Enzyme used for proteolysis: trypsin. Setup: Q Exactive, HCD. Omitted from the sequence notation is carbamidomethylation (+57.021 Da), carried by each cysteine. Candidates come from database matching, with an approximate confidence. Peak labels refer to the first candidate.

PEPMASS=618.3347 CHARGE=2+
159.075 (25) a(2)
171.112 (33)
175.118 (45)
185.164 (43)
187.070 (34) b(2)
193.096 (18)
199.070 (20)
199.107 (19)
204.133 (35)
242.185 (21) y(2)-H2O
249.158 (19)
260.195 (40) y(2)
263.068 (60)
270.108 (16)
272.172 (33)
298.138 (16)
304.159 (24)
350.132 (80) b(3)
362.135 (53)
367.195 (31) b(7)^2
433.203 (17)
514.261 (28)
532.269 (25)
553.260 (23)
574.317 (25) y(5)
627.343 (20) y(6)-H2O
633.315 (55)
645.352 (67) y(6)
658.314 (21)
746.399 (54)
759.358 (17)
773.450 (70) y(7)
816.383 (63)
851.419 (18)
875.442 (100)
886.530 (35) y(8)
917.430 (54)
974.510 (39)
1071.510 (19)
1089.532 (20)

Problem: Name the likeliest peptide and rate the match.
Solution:
* DAYLKAANELK: confident, 99%

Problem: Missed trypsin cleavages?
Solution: 1: after K5.

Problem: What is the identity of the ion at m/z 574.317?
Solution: m/z 574.317 is labelled y(5), which refers to the last 5 residues (ANELK), charge 1+.